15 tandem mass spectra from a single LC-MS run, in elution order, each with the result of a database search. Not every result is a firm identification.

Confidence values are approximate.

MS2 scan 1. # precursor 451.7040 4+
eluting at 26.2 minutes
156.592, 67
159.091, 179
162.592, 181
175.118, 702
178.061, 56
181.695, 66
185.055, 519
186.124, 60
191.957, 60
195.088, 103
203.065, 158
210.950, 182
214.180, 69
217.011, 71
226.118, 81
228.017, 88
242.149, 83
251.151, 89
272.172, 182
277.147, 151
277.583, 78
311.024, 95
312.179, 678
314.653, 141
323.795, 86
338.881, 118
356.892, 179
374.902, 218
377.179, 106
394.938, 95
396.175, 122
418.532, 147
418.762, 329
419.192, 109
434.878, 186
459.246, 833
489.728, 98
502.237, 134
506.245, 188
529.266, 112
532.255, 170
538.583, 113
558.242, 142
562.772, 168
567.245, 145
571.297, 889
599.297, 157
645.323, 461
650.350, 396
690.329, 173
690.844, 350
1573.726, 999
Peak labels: y1 at 175.12; y2 at 312.18; y2^2 at 156.59; y3 at 459.25; y4 at 645.32; y7^2 at 502.24; y10^2 at 690.33; y11^3 at 506.25; y12 at 1573.73; y4-17^2 at 314.65; a2 at 203.07; int(GH) at 195.09; imm(W) at 159.09
Putative IDs:
- DDGHYRGDKDWFHR 0.99

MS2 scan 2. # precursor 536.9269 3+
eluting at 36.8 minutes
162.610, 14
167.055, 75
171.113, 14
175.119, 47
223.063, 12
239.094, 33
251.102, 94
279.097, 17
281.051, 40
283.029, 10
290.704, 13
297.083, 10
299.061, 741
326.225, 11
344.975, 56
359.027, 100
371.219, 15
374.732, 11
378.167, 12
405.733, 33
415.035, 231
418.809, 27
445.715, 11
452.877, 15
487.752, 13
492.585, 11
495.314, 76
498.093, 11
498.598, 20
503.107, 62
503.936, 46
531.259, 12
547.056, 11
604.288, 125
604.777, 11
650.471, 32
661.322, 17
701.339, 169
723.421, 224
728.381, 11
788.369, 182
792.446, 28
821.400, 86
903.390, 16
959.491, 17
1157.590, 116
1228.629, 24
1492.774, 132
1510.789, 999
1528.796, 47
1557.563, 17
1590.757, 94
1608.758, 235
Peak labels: y1 at 175.12; y5 at 604.29; y6 at 701.34; y7 at 788.37; y8 at 903.39; b6 at 821.40; b4-98 at 495.31; b6-98 at 723.42; b7-98^2 at 405.73; b7-18^2 at 445.72; precursor at 1608.76
Putative IDs:
- RRLS[+79.9663]LDSPPNMSR 0.99

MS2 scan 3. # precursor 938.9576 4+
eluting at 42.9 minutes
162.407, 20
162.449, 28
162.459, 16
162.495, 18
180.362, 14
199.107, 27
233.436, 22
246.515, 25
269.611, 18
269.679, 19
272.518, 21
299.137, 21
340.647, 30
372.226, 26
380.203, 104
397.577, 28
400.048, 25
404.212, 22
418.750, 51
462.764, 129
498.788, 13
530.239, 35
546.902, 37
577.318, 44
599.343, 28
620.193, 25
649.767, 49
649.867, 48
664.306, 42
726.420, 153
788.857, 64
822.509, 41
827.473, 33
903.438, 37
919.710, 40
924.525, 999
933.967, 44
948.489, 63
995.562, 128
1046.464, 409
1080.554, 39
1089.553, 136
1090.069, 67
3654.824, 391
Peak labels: y4 at 372.23; y7 at 726.42; y8 at 827.47; y9 at 924.53; y9^2 at 462.76; y10 at 995.56; y12^2 at 577.32; y22^2 at 1089.55; b10 at 1046.46; y22-18^2 at 1080.55; b4-98 at 380.20; b10-98 at 948.49; b13-18^2 at 664.31; int(PT) at 199.11
Putative IDs:
- RGPS[+79.9663]PEVTAAPTTETPSKPSAVNEDSAAPTPTRPAGK 0.85

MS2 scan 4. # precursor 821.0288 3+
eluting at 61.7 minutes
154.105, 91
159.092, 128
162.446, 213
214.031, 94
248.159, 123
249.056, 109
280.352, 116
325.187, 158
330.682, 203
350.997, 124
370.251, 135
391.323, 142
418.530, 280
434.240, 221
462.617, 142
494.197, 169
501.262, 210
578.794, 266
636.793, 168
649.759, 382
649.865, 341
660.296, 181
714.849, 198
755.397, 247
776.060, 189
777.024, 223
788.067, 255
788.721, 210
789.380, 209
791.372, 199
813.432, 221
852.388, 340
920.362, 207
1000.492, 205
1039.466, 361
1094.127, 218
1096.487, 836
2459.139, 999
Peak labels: y2 at 248.16; y3 at 434.24; y9 at 1039.47; y10 at 1096.49; b7 at 813.43; imm(W) at 159.09
Putative IDs:
- KIAELEEEQS[+79.9663]QGSTTNSDWTK 0.90

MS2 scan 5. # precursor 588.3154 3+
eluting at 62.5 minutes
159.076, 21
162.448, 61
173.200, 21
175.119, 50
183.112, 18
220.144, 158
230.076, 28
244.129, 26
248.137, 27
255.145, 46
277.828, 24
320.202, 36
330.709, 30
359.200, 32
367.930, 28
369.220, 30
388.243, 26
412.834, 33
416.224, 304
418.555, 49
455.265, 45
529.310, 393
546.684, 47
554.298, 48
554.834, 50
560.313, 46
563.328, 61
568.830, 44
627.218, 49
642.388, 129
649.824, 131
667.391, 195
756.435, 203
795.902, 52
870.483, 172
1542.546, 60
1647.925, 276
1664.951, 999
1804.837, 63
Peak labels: y1 at 175.12; y3 at 359.20; y4 at 416.22; y5 at 529.31; y6 at 642.39; y7 at 756.44; y8 at 870.48; y2-17 at 255.15; b5-98 at 554.30; b6-98 at 667.39; b8-98^2 at 455.27; b10-98^2 at 568.83
Putative IDs:
- TRLNS[+79.9663]LKNNLLGSPR 0.60
- T[+79.9663]RLNSLKNNLLGSPR 0.40

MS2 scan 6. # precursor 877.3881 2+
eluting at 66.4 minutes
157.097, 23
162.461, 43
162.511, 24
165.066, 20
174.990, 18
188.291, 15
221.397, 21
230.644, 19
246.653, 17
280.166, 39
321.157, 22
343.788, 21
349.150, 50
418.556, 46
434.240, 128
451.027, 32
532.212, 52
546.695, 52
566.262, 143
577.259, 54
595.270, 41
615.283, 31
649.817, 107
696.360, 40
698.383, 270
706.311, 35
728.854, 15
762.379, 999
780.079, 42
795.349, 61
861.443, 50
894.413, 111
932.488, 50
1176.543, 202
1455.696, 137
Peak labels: y5 at 566.26; y7 at 762.38; y8 at 861.44; y9 at 932.49; y11 at 1176.54; y7-64 at 698.38; y14-98 at 1455.70; b6-98 at 595.27; b8-98 at 795.35; b9-98 at 894.41
Putative IDs:
- EAS[+79.9663]PIDEAVPVSQM[+15.9949]GK 0.90

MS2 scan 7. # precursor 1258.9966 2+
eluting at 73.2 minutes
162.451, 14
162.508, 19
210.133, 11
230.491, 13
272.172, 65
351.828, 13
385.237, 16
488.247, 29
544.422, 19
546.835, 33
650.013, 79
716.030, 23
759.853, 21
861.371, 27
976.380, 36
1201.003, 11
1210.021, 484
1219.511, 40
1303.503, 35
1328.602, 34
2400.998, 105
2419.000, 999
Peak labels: y2 at 272.17; y4 at 488.25; y7 at 861.37; y8 at 976.38; y11 at 1303.50; b12-98 at 1328.60; precursor-98^2 at 1210.02
Putative IDs:
- RVS[+79.9663]VC[+57.0215]AEAFNPDDDEEDSEPR 0.90

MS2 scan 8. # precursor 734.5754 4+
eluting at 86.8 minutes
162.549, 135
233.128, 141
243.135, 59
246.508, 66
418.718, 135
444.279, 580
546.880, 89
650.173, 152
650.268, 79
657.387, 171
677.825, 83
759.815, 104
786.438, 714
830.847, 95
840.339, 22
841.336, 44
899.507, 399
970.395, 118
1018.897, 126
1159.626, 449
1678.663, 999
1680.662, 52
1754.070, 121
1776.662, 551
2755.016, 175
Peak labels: y4 at 444.28; y6 at 657.39; y7 at 786.44; y8 at 899.51; y10 at 1159.63; b11^2 at 650.27; b15 at 1776.66; b17^2 at 1018.90; b14-98^2 at 759.82; b15-98 at 1678.66; int(IE) at 243.14
Putative IDs:
- KKQGS[+79.9663]IDSDMEDSDC[+57.0215]PYIENVPSIK 0.40
- KKQGSIDS[+79.9663]DMEDSDC[+57.0215]PYIENVPSIK 0.40
- KKQGSIDSDMEDS[+79.9663]DC[+57.0215]PYIENVPSIK 0.05

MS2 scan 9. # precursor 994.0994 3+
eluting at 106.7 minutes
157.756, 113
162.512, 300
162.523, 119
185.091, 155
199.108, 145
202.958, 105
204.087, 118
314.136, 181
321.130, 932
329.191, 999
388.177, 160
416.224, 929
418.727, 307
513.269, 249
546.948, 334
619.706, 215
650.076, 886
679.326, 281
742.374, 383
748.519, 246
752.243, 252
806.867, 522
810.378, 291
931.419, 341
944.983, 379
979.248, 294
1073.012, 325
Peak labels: y3 at 329.19; y4 at 416.22; y8 at 742.37; b6 at 513.27; y17-98^2 at 810.38; int(SPE) at 314.14
Putative IDs:
- GAVPTSVSFGSTGDSPESFSSSS[+79.9663]PSAASPGR 0.30
- GAVPTSVSFGSTGDSPESFSS[+79.9663]SSPSAASPGR 0.10
- GAVPTSVSFGSTGDSPESFSSS[+79.9663]SPSAASPGR 0.05
- GAVPTSVSFGSTGDSPESFS[+79.9663]SSSPSAASPGR 0.05

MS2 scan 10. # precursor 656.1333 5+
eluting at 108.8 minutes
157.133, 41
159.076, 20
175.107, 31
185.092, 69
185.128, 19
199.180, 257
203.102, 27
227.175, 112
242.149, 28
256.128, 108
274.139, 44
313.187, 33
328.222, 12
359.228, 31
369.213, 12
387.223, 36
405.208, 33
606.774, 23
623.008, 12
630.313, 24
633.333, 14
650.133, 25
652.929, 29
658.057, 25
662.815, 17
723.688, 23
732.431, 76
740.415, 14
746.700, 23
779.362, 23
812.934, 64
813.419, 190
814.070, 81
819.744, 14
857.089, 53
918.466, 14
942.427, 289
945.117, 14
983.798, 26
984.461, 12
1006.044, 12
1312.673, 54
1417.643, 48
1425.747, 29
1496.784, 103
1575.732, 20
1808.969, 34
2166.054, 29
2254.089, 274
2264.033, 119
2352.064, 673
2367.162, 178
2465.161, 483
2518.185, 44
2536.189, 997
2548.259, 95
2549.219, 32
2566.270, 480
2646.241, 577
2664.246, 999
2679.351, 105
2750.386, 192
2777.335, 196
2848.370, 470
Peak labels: y3 at 405.21; y8 at 942.43; y21 at 2352.06; y22 at 2465.16; y23 at 2536.19; y24 at 2664.25; y25 at 2777.34; y26 at 2848.37; b2 at 227.18; b3 at 328.22; y21-98 at 2254.09; y22-98 at 2367.16; y23-18 at 2518.19; y24-98 at 2566.27; y24-18 at 2646.24; y25-98 at 2679.35; y26-98 at 2750.39; a2 at 199.18; int(AI-28) at 157.13; int(SA) at 159.08; int(TT-28) at 175.11; int(PS) at 185.09; int(AI) at 185.13; int(TT) at 203.10; int(IQ) at 242.15; int(TTA-18) at 256.13; int(TTA) at 274.14; int(AIQ) at 313.19; int(LTTA) at 387.22
Putative IDs:
- LLTTAIQALSAARPEFIASRGS[+79.9663]PSTHDTER 0.55
- LLTTAIQALS[+79.9663]AARPEFIASRGSPSTHDTER 0.20
- LLTTAIQALSAARPEFIAS[+79.9663]RGSPSTHDTER 0.10

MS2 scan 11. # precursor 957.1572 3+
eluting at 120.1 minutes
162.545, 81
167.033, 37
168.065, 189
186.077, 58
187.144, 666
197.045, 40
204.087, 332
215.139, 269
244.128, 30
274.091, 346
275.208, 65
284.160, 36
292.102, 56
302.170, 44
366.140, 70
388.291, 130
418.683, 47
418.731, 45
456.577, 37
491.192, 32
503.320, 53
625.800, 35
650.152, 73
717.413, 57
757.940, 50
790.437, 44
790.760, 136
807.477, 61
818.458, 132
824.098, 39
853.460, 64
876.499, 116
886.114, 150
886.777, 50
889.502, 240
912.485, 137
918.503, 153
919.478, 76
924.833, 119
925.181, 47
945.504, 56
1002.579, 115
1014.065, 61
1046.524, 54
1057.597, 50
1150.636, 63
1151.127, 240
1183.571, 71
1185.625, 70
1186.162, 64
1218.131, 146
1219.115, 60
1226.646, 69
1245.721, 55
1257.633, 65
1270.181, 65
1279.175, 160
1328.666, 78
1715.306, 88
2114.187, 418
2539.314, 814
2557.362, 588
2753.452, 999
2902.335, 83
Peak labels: y2 at 275.21; y3 at 388.29; y4 at 503.32; y6 at 717.41; y7 at 818.46; y8 at 889.50; y9 at 1002.58; y11 at 1245.72; y14^2 at 757.94; y15^2 at 807.48; y18^2 at 1014.07; y19 at 2114.19; y19^2 at 1057.60; y21^2 at 1150.64; b2 at 215.14; b3 at 302.17; y24-98 at 2557.36; y24-98^2 at 1279.18; b3-18 at 284.16; a2 at 187.14
Putative IDs:
- TLSTS[+79.9663]GESLYHVLGVDKLATVDDIKK 0.55
- TLST[+79.9663]SGESLYHVLGVDKLATVDDIKK 0.40

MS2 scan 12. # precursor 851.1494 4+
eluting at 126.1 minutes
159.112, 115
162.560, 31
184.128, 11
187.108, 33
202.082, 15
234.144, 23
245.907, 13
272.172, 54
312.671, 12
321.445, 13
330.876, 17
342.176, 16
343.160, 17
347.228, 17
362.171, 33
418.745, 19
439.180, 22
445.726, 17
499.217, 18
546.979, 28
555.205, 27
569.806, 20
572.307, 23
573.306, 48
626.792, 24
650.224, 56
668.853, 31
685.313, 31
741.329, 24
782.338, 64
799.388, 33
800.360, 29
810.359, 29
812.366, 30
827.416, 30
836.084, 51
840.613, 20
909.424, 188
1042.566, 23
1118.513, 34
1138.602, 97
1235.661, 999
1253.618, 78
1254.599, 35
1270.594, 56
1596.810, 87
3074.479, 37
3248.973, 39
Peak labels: y2 at 234.14; y3 at 347.23; y10 at 1138.60; y10^2 at 569.81; y11 at 1235.66; y12^2 at 668.85; y14 at 1596.81; b2 at 187.11; b4-98 at 343.16; b7-98 at 685.31; a2 at 159.11; int(NLN) at 342.18; int(PYT) at 362.17; int(PPED) at 439.18
Putative IDs:
- SVS[+79.9663]SDNLNPAGQSMTHVPYTPPEDLSHLLSK 0.35
- SVSS[+79.9663]DNLNPAGQSMTHVPYTPPEDLSHLLSK 0.35
- SVSSDNLNPAGQS[+79.9663]MTHVPYTPPEDLSHLLSK 0.10
- SVSSDNLNPAGQSMT[+79.9663]HVPYTPPEDLSHLLSK 0.05

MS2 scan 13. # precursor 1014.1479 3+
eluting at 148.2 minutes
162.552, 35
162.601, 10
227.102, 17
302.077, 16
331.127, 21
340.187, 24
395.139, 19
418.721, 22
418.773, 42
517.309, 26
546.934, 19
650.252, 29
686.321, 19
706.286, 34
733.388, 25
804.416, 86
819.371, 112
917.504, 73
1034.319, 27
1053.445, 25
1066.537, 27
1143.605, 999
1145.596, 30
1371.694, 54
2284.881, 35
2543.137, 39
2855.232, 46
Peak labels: y4 at 517.31; y6 at 733.39; y7 at 804.42; y8 at 917.50; y10 at 1143.61; y12 at 1371.69; b3 at 395.14; b6 at 706.29; b7 at 819.37; b20-18^2 at 1053.45; int(PE) at 227.10; int(IPE) at 340.19
Putative IDs:
- ARS[+79.9663]PDVISSASTAMSQDIPEIASETLQR 0.90

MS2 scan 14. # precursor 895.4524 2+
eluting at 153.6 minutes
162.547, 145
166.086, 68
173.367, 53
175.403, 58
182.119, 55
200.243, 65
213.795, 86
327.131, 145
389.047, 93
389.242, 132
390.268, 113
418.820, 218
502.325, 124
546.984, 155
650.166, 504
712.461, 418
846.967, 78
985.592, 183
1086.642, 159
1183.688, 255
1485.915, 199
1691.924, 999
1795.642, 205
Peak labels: y3 at 389.24; y4 at 502.33; y6 at 712.46; y9 at 985.59; y10 at 1086.64; y11 at 1183.69; b3 at 327.13
Putative IDs:
- [-17.0265]-QNTLS[+79.9663]PTTTAPILLEK 0.90

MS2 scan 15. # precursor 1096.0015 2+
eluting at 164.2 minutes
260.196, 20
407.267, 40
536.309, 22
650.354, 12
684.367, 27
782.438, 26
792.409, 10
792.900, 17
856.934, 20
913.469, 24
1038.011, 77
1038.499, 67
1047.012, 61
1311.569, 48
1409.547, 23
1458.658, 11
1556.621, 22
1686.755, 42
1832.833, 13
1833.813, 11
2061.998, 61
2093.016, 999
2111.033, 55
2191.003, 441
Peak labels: y2 at 260.20; y3 at 407.27; y4 at 536.31; y6 at 782.44; y11^2 at 684.37; y13^2 at 792.41; y14^2 at 856.93; y15^2 at 913.47; b12 at 1409.55; b13 at 1556.62; b12-98 at 1311.57; b13-98 at 1458.66; b15-98 at 1686.76; b16-98 at 1833.81; precursor-98^2 at 1047.01; precursor at 2191.00
Putative IDs:
- [-17.0265]-QSS[+79.9663]IETDRVSQDFVEFLK 0.50
- [-17.0265]-QS[+79.9663]SIETDRVSQDFVEFLK 0.45

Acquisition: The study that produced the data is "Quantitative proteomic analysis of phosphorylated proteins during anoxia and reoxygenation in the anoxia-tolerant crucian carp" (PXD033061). Biological source: Carassius carassius. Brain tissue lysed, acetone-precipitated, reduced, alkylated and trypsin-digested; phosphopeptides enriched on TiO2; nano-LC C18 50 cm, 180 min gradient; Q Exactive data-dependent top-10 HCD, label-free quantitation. Experimental condition: material: brain; extract: phosphopeptides (TiO2 enrichment). enzyme=trypsin. The instrument in this experiment was Q Exactive.